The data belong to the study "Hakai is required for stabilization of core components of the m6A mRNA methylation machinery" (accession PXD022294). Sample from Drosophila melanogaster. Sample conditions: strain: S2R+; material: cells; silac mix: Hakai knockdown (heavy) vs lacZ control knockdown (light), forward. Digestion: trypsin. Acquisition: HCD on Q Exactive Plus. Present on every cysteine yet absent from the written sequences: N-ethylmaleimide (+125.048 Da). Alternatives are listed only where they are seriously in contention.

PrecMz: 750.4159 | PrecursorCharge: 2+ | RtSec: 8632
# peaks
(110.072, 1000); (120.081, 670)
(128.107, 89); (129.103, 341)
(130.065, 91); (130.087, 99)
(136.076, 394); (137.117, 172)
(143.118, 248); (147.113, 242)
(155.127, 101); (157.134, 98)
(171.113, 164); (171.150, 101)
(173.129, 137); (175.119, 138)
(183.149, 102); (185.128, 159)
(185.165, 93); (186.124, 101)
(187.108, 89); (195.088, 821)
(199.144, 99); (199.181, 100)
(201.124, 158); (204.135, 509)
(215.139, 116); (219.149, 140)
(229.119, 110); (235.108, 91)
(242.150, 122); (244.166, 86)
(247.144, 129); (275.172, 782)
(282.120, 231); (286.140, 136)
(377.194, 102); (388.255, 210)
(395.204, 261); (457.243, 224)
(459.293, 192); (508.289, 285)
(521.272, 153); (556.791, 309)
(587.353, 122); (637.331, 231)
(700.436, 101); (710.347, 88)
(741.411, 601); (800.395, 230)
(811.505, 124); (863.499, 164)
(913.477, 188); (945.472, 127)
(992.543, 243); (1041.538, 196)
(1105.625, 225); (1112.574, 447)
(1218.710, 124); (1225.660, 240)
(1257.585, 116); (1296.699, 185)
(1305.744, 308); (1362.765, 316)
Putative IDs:
- HGSLLEYLQAIAGK	firm, 99%
Modifications: none; Calculated mass: 1498.8144 Da; Error: +1.9 ppm; Explained intensity: 76%; Protein: Tyrosine-protein kinase Src42A (Src42A, Q9V9J3); Location: 325-338; Protein's organism: Drosophila melanogaster; Residues the ladder does not order: none
Peak labels:
110.072: imm(H)
129.103: y(1)-H2O+
130.087: y(1)-NH3+
136.076: imm(Y)
147.113: y(1)+
157.134: AI-CO internal
173.129: SL-CO internal
185.128: AI internal
186.124: y(2)-H2O+
187.108: y(2)-NH3+
195.088: b(2)+
201.124: SL internal
204.135: y(2)+
242.150: LQ internal
275.172: y(3)+
282.120: b(3)+
377.194: b(4)-H2O+
388.255: y(4)+
395.204: b(4)+
457.243: b(8)++
459.293: y(5)+
508.289: b(5)+
521.272: b(9)++
556.791: b(10)++
587.353: y(6)+
637.331: b(6)+
700.436: y(7)+
741.411: prec-H2O++
800.395: b(7)+
863.499: y(8)+
913.477: b(8)+
992.543: y(9)+
1041.538: b(9)+
1105.625: y(10)+
1112.574: b(10)+
1218.710: y(11)+
1225.660: b(11)+
1296.699: b(12)+
1305.744: y(12)+
1362.765: y(13)+